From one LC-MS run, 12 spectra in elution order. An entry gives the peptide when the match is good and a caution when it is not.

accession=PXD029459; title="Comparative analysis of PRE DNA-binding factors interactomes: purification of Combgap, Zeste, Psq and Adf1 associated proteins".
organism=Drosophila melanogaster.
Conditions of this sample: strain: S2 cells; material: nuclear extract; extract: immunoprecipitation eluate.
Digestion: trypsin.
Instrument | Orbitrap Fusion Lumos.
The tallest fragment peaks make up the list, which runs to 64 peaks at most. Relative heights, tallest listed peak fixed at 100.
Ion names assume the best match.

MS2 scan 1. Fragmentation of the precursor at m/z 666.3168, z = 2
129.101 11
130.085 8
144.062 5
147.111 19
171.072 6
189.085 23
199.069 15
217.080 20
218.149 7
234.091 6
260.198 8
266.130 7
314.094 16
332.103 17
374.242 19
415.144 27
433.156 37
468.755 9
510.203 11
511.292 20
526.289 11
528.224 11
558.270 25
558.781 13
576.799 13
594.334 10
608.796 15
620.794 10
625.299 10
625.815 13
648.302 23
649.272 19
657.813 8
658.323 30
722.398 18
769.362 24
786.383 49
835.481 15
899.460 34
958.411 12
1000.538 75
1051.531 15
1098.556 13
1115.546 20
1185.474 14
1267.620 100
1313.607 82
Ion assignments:
147.111: y1 +K
260.198: y2 +I
374.242: y3 +N
511.292: y4 +H
658.323: y5 +M[+15.9949]
786.383: y6 +Q
899.460: y7 +L
1000.538: y8 +T
1115.546: y9 +D
558.270: y9^2+
608.796: y10^2+ +T
217.080: b2 +DT
332.103: b3 +D
433.156: b4 +T
958.411: b8
129.101: y1-H2O
130.085: y1-NH3
594.334: y5-CH4SO
769.362: y6-NH3
576.799: y10-CH4SO^2+
199.069: b2-H2O
314.094: b3-H2O
415.144: b4-H2O
528.224: b5-H2O
189.085: a2
657.813: precursor-NH3^2+
Assignment: DTDTLQM[+15.9949]HNIK [confident]
Cleavages seen: 10 of 10
Neutral mass: 1330.619 Da
Order not shown by the fragments: none

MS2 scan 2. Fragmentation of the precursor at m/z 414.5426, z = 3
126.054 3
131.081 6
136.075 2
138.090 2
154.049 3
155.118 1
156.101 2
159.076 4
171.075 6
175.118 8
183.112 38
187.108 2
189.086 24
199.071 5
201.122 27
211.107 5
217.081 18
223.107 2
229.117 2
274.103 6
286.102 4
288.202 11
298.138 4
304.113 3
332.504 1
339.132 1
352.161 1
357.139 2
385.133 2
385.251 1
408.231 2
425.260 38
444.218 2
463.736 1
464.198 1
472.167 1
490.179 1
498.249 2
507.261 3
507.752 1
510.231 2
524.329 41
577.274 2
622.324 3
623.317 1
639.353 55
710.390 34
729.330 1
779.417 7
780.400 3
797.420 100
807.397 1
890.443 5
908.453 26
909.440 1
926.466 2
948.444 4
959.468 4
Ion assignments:
175.118: y1 +R
288.202: y2 +L
425.260: y3 +H
524.329: y4 +V
639.353: y5 +D
710.390: y6 +A
797.420: y7 +S
926.466: y8 +E
463.736: y8^2+
229.117: b2 +EV
408.231: y3-NH3
622.324: y5-NH3
779.417: y7-H2O
780.400: y7-NH3
908.453: y8-H2O
909.440: y8-NH3
498.249: y9-H2O^2+
211.107: b2-H2O
298.138: b3-H2O
201.122: a2
131.081: int(SA-CO)
159.076: int(SA)
187.108: int(VS)
189.086: int(SE-CO)
199.071: int(SE-H2O)
217.081: int(SE)
274.103: int(SAD)
286.102: int(SES-H2O)
304.113: int(SES)
352.161: int(DVH)
Assignment: EVSESADVHLR [confident]
Cleavages seen: 9 of 10
Neutral mass: 1240.606 Da
Order not shown by the fragments: E1-V2

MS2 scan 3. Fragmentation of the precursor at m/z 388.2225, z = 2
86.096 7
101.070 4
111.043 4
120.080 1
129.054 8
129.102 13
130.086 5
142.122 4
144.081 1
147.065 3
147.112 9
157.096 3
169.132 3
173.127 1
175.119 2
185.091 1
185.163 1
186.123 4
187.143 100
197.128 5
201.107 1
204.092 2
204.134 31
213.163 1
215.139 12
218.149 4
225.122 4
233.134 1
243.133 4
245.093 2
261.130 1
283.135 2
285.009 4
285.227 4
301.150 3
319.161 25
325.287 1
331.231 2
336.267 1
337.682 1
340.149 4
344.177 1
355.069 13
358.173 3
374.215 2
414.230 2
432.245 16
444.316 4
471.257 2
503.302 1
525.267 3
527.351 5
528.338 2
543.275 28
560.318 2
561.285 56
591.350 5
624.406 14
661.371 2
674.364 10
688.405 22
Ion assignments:
147.112: y1 +K
218.149: y2 +A
331.231: y3 +L
444.316: y4 +L
591.350: y5 +M[+15.9949]
688.405: y6 +P
185.091: b2 +SP
129.102: y1-H2O
130.086: y1-NH3
527.351: y5-CH4SO
624.406: y6-CH4SO
157.096: a2
86.096: immonium L/I
Assignment: SPM[+15.9949]LLAK [probable]
Cleavages seen: 6 of 6
Neutral mass: 774.430 Da
Order not shown by the fragments: none
Probably mixed in: TIELDGK, charge 2, m/z 388.21; its peaks: y2 204.134, b2 215.139, y3 319.161, b3 344.177, y4 432.245, y5 561.285, y6 674.364

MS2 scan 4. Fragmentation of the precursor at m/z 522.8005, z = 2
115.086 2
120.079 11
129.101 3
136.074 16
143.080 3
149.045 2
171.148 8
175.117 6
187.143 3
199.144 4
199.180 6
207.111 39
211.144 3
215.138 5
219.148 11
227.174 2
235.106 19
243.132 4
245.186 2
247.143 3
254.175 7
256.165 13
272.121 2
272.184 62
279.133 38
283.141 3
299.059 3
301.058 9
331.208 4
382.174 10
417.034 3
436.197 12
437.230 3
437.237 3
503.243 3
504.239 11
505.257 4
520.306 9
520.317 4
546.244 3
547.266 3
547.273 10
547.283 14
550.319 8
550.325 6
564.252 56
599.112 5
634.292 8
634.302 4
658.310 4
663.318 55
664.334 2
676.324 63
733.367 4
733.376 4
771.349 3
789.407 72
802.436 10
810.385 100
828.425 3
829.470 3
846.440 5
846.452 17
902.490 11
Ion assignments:
505.257: y5
634.302: y6 +E
733.376: y7 +V
846.452: y8 +L
199.144: b2 +VV
129.101: y1-H2O
171.148: a2
Assignment: VVLVEGDSVK [probable]
Cleavages seen: 4 of 9
Neutral mass: 1043.586 Da
Order not shown by the fragments: G6-K10
Probably mixed in: AAILESEGVR, charge 2, m/z 522.79; its peaks: b2 143.080, y1 175.117, b3 256.165, y3 331.208, y5 547.283, y6 676.324, y7 789.407, y8 902.490

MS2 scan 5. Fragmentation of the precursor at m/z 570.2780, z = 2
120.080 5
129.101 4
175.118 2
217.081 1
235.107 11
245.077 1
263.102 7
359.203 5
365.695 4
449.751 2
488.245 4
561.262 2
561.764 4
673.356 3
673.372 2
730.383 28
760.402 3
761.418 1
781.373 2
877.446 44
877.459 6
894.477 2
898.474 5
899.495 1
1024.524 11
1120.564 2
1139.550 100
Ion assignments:
175.118: y1 +R
359.203: y3 +PS
488.245: y4 +E
673.356: y6 +GK
730.383: y7 +G
365.695: y7^2+
877.459: y8 +F
1024.524: y9 +F
263.102: b2 +DF
235.107: a2
561.764: precursor-NH3^2+
1139.550: precursor
120.080: immonium F
Assignment: DFFGGKEPSR [confident]
Cleavages seen: 7 of 9
Neutral mass: 1138.541 Da
Order not shown by the fragments: G5-K6, P8-S9

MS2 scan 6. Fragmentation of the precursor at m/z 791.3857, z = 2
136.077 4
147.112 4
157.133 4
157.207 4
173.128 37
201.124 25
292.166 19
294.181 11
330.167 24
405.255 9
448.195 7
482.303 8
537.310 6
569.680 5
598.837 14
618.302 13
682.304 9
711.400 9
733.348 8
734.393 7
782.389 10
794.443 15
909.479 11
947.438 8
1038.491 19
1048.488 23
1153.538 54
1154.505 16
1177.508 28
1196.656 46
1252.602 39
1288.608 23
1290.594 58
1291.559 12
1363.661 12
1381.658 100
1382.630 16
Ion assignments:
147.112: y1 +K
294.181: y2 +F
537.310: y4 +KD
794.443: y7 +SGI
909.479: y8 +D
1038.491: y9 +E
1153.538: y10 +D
1252.602: y11 +V
1381.658: y12 +E
201.124: b2 +TV
330.167: b3 +E
1288.608: b12
618.302: y11-NH3^2+
1363.661: y12-H2O
173.128: a2
782.389: precursor-H2O^2+
Assignment: TVEVDEDSGIKDFK [confident]
Cleavages seen: 9 of 13
Neutral mass: 1580.757 Da
Order not shown by the fragments: T1-V2, S8-I10, K11-D12

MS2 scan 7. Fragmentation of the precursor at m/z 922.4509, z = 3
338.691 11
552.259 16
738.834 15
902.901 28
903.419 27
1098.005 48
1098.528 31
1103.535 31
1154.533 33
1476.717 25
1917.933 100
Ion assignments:
552.259: y11^2+
738.834: y15^2+
1917.933: y19
1098.005: y21^2+ +NY
Assignment: LSEQINYLTQVSTGQPHEGSGYASAK [possible]
Neutral mass: 2764.331 Da

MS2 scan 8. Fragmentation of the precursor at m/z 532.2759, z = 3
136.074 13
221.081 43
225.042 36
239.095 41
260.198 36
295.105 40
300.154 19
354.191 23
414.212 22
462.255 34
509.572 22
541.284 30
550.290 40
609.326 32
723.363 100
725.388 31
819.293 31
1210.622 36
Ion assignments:
260.198: y2 +IK
462.255: y4 +SD
609.326: y5 +F
723.363: y6 +N
725.388: b7
354.191: b7-H2O^2+
Assignment: LDKPSPSFNFSDIK [probable]
Cleavages seen: 5 of 13
Neutral mass: 1593.806 Da
Order not shown by the fragments: L1-S7, S11-D12, I13-K14

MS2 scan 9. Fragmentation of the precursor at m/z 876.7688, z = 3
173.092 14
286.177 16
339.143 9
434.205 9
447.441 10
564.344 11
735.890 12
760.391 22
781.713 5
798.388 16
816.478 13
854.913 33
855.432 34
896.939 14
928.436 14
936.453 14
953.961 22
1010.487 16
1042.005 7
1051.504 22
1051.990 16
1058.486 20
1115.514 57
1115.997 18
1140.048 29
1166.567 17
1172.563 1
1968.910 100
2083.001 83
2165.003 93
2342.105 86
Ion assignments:
564.344: y4
854.913: y15^2+
928.436: y16^2+ +M[+15.9949]
2083.001: y18 +LN
1042.005: y18^2+
1115.514: y19^2+ +M[+15.9949]
781.713: y20^3+ +L
173.092: b2 +TA
286.177: b3 +I
855.432: precursor-CH4SO^3+
Assignment: TAILM[+15.9949]LNM[+15.9949]GGPTHTDQVHDYLLR [probable]
Cleavages seen: 7 of 22
Neutral mass: 2627.285 Da
Order not shown by the fragments: T1-A2, L6-N7, G9-D19, Y20-R23

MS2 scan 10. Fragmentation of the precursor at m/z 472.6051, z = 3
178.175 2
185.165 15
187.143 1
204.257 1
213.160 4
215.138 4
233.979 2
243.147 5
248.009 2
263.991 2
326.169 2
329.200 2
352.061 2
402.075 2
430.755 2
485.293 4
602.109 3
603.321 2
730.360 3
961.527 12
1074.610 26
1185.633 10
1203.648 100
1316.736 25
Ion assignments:
485.293: y4
243.147: y4^2+
961.527: y8
1074.610: y9 +I
1203.648: y10 +E
1316.736: y11 +I
213.160: b2 +VI
730.360: y6-NH3
1185.633: y10-H2O
185.165: a2
187.143: int(IT-CO)
215.138: int(IT)
Assignment: VIEITIFDRPGR [probable]
Cleavages seen: 5 of 11
Neutral mass: 1414.793 Da
Order not shown by the fragments: T5-D8, R9-R12

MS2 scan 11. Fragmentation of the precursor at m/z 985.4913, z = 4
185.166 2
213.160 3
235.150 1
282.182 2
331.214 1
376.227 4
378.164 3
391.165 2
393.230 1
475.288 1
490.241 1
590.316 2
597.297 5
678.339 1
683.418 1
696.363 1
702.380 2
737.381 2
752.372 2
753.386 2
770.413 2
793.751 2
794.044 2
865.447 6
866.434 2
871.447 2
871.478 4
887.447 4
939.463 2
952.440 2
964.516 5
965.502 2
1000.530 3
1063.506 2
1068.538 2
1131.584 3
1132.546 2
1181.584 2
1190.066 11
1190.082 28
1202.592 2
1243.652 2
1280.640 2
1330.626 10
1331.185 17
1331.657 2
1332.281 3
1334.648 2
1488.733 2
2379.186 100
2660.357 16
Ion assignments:
770.413: y7
871.478: y8 +T
1063.506: y19^2+
2379.186: y22 +PGV
1190.082: y22^2+
2660.357: y25 +PAL
887.447: y25^3+
213.160: b2 +IV
376.227: b3 +Y
475.288: b4 +V
590.316: b5 +D
737.381: b6 +F
865.447: b7 +Q
964.516: b8 +V
753.386: y7-NH3
1181.584: y22-NH3^2+
1132.546: b10-H2O
1331.657: b25-H2O^2+
185.166: a2
282.182: int(PAL)
378.164: int(YVD)
Assignment: IVYVDFQVGEEPALPGVDEHATVLTQMETSSQAIHK [probable]
Cleavages seen: 12 of 35
Neutral mass: 3937.936 Da
Order not shown by the fragments: I1-V2, G9-E11, P12-L14, P15-V17, D18-E28, S30-K36

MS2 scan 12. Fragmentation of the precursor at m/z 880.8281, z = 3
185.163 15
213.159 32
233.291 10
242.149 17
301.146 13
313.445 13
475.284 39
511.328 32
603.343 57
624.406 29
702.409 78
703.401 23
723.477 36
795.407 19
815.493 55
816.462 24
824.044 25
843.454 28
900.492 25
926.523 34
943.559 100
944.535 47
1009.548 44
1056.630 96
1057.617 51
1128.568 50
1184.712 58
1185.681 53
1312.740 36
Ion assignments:
475.284: y4
603.343: y5 +Q
702.409: y6 +V
815.493: y7 +L
943.559: y8 +Q
1056.630: y9 +L
1184.712: y10 +Q
1312.740: y11 +Q
816.462: y14^2+ +FTA
213.159: b2 +IV
511.328: b5 +LQG
624.406: b6 +L
723.477: b7 +V
1009.548: b10 +GND
926.523: y8-NH3
185.163: a2
242.149: int(LQ)
Assignment: IVLQGLVGNDFTAQQLQLVQTQVK [confident]
Cleavages seen: 13 of 23
Neutral mass: 2639.462 Da
Order not shown by the fragments: I1-V2, L3-G5, G8-D10, F11-A13, T21-K24